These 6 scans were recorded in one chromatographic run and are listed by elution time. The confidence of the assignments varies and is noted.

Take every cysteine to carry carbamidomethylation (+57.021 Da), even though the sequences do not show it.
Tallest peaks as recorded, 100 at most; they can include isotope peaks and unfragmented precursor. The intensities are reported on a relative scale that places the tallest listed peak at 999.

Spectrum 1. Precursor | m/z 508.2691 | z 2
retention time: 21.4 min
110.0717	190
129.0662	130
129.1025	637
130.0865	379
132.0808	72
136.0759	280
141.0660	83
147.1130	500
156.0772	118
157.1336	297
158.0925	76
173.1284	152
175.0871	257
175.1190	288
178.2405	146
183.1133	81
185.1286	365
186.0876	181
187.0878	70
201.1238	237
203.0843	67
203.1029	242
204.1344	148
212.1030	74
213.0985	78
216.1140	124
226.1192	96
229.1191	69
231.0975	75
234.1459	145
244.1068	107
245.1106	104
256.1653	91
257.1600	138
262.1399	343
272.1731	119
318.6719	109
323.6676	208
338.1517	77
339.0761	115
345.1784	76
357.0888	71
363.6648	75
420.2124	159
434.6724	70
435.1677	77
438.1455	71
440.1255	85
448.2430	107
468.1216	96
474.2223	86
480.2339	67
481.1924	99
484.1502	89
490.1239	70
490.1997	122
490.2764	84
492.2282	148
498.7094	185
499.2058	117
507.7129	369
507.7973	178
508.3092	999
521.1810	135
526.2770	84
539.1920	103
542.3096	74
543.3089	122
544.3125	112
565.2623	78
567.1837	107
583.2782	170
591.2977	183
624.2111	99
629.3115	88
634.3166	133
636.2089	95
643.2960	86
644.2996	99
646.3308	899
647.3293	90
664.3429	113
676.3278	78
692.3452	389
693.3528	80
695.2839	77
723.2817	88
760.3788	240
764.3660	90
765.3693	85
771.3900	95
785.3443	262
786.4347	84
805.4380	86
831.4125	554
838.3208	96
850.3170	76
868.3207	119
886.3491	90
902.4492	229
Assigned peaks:
175.12,y1+
272.17,y2+
646.33,y5+
323.67,y5++
760.38,y6+
831.41,y7+
902.45,y8+
185.13,b2+
256.17,b3+
158.09,y1-NH3+
157.13,a2+
136.08,Y immonium
647.33,y5+ isotope
ID: LAANPNYPR
Posterior probability: 0.99
Matched intensity: 23%
Measured neutral mass: 1014.524 Da
Order not shown by the fragments: P5-Y7

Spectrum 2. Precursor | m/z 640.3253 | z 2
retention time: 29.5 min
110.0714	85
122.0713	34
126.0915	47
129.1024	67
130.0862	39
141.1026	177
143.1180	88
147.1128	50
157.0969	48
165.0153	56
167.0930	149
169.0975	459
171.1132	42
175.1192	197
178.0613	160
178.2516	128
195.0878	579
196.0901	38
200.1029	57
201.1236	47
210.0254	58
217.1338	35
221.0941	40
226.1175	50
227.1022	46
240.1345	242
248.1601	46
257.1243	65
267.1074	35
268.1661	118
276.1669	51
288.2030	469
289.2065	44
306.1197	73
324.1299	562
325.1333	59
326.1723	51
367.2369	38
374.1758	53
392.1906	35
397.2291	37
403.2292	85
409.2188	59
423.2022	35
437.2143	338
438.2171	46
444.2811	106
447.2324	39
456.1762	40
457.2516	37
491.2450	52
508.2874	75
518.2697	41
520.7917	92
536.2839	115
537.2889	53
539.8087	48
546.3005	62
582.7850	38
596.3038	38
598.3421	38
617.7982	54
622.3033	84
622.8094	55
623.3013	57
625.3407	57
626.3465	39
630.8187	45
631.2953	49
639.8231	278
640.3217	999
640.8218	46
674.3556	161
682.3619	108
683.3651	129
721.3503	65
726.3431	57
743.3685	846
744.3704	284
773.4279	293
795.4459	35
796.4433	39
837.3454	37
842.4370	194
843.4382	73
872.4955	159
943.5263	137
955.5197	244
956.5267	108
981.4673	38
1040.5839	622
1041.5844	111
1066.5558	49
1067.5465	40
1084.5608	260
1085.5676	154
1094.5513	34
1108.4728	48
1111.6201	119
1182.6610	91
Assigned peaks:
175.12,y1+
288.20,y2+
403.23,y3+
743.37,y6+
842.44,y7+
955.52,y8+
1084.56,y9+
195.09,b2+
324.13,b3+
437.21,b4+
536.28,b5+
726.34,y6-NH3+
1066.56,y9-H2O+
306.12,b3-H2O+
518.27,b5-H2O+
167.09,a2+
409.22,a4+
508.29,a5+
630.82,precursor-H2O++
639.82,precursor++
226.12,internal-PQ
267.11,internal-HE
456.18,internal-PQDD
110.07,H immonium
196.09,b2+ isotope
289.21,y2+ isotope
325.13,b3+ isotope
438.22,b4+ isotope
537.29,b5+ isotope
640.32,precursor++ isotope
640.82,precursor++ 2nd isotope
744.37,y6+ isotope
843.44,y7+ isotope
956.53,y8+ isotope
1085.57,y9+ isotope
ID: GHELVPQDDLR with an M+1 precursor
Posterior probability: 0.99
Matched intensity: 55%
Measured neutral mass: 1278.636 Da (M+1 peak)
Order not shown by the fragments: G1-H2, P6-D8

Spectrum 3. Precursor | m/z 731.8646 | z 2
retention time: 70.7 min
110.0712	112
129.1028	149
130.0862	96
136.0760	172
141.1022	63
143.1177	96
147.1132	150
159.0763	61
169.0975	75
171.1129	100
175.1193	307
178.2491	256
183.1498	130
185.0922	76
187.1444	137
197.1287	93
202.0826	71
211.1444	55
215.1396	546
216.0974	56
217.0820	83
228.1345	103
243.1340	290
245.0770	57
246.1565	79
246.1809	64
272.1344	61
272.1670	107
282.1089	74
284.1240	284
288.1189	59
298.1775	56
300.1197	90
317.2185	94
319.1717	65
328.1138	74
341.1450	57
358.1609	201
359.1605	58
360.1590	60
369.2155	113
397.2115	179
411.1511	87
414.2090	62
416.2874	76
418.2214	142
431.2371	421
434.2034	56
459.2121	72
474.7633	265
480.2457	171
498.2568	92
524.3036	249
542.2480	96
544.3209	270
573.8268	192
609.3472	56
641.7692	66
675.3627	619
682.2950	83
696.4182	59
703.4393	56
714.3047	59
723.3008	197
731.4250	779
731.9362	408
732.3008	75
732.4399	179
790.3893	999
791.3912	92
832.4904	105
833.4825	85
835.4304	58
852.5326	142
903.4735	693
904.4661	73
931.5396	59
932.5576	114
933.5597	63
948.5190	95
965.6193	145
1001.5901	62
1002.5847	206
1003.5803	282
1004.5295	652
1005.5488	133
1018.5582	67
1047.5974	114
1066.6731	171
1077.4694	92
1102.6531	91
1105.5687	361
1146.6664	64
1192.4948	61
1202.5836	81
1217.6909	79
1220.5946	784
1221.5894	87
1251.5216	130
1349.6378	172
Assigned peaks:
175.12,y1+
246.16,y2+
431.24,y4+
544.32,y5+
675.36,y6+
790.39,y7+
903.47,y8+
1004.53,y9+
1105.57,y10+
1220.59,y11+
1349.64,y12+
243.13,b2+
358.16,b3+
459.21,b4+
414.21,y4-NH3+
1202.58,y11-H2O+
542.25,b5-H2O+
215.14,a2+
143.12,internal-LG-CO
171.11,internal-LG
217.08,internal-N[Deamidated]T
245.08,internal-EN[Deamidated]
360.16,internal-LDM
359.16,b3+ isotope
791.39,y7+ isotope
1221.59,y11+ isotope
ID: LEN[Deamidated]TTLDMLGQAR
Posterior probability: 0.99
Matched intensity: 45%
Measured neutral mass: 1461.715 Da
Order not shown by the fragments: G10-Q11

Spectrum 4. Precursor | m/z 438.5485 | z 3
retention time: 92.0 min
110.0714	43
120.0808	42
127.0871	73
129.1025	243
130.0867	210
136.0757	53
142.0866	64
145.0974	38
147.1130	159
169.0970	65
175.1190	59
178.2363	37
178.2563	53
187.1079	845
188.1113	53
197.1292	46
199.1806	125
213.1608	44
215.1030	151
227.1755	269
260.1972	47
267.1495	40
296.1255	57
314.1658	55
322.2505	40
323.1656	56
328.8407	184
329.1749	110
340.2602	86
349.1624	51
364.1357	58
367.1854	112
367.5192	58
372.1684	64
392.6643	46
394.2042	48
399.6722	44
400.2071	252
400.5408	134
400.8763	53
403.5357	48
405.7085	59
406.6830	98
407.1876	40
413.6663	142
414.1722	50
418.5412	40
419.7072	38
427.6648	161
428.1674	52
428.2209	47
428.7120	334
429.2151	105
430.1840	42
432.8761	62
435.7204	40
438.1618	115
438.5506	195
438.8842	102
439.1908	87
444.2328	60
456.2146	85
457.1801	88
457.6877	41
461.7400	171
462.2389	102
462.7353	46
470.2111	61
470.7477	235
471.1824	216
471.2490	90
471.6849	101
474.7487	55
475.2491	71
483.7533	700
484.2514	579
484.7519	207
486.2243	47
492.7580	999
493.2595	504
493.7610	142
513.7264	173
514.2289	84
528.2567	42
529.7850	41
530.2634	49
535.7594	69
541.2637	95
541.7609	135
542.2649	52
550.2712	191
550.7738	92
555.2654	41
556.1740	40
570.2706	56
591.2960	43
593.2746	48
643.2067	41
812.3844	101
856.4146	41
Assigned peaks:
147.11,y1+
260.20,y2+
444.23,y7++
492.76,y8++
328.84,y8+++
550.27,y9++
367.19,y9+++
400.21,y10+++
215.10,b2+
129.10,y1-H2O+
130.09,y1-NH3+
435.72,y7-NH3++
483.75,y8-H2O++
541.26,y9-H2O++
541.76,y9-NH3++
591.30,y10-NH3++
187.11,a2+
432.88,precursor-NH3+++
438.55,precursor+++
120.08,F immonium
188.11,a2+ isotope
329.17,y8+++ isotope
367.52,y9+++ isotope
400.54,y10+++ isotope
400.88,y10+++ 2nd isotope
438.88,precursor+++ isotope
484.25,y8-H2O++ isotope
484.75,y8-H2O++ 2nd isotope
493.26,y8++ isotope
493.76,y8++ 2nd isotope
542.26,y9-NH3++ isotope
550.77,y9++ isotope
ID: DVDPFTVEIIK with a calcium ion in place of two protons (+37.947 Da) (unlocalised)
Posterior probability: 0.90
Measured neutral mass: 1312.624 Da

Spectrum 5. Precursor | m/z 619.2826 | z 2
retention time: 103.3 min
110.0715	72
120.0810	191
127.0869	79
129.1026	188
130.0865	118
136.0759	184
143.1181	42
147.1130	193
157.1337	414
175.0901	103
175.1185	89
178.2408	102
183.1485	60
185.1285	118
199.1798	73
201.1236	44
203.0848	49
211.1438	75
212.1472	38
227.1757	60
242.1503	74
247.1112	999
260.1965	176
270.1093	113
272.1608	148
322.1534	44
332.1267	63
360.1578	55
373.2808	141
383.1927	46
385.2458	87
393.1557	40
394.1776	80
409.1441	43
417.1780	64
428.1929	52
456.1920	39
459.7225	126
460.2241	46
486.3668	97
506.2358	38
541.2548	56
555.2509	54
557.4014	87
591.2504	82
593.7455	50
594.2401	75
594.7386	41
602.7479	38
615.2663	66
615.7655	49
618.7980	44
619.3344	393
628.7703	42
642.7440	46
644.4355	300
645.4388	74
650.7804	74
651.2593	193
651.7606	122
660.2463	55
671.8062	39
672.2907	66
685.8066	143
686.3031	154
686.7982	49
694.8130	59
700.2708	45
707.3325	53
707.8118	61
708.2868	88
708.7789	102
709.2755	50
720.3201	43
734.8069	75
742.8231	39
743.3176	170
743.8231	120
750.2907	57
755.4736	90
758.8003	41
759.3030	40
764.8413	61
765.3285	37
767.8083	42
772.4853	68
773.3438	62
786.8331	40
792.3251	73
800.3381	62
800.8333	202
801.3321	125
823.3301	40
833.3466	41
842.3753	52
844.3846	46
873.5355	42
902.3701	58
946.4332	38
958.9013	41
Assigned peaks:
247.11,y2+
394.18,y3+
203.08,b2+
332.13,b3+
773.34,b8+
844.38,b9+
175.09,a2+
120.08,F immonium
ID: AMEAEGALAFPM
Posterior probability: 0.50
Measured neutral mass: 1236.551 Da

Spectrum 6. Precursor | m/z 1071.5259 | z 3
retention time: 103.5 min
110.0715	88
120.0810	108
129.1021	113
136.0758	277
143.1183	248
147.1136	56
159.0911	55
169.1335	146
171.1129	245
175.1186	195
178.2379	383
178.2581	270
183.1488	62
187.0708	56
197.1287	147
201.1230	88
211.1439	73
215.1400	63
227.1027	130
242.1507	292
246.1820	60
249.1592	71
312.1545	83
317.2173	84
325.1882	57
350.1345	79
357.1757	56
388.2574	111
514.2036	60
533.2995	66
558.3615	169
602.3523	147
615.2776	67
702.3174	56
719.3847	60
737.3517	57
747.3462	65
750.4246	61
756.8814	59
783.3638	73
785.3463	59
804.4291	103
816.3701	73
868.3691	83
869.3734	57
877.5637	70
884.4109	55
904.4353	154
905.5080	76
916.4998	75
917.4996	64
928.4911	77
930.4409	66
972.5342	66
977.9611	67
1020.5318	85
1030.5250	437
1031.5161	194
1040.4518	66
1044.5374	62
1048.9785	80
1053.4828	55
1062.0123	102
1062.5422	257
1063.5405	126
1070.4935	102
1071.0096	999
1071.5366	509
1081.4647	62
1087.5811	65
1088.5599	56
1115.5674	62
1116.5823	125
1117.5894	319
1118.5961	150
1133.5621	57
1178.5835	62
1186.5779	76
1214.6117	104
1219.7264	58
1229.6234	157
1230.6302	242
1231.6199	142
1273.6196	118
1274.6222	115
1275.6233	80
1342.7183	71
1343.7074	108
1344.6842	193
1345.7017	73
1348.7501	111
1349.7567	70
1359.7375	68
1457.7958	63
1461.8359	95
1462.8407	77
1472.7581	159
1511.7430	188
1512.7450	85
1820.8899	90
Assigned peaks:
147.11,y1+
246.18,y2+
317.22,y3+
388.26,y4+
558.36,y6+
804.43,y8+
1030.53,y10+
171.11,b2+
242.15,b3+
1062.54,b9+
1472.76,b13+
129.10,y1-H2O+
1214.61,y12-CH4SO+
1044.54,b9-H2O+
143.12,a2+
312.15,internal-PDV
357.18,internal-DGIA
136.08,Y immonium
1063.54,b9+ isotope
ID: AVAMYQELRPDVVTMDITM[Oxidation]PEMDGIAAVK with an M+2 precursor
Posterior probability: 0.60
Other contenders: AVAMYQELRPDVVTM[Oxidation]DITMPEMDGIAAVK with an M+2 precursor - 0.30
Measured neutral mass: 3211.556 Da (M+2 peak)

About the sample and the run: Taxonomy: Moorella thermoacetica ATCC 39073. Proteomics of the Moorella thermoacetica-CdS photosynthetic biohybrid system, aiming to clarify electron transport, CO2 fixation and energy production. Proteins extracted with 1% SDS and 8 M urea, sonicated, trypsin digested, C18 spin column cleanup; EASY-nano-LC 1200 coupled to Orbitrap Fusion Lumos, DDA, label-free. Sample details: strain: ATCC 39073. Enzymatic digestion was performed using trypsin. MS2 spectra: HCD, acquired on Orbitrap Fusion Lumos.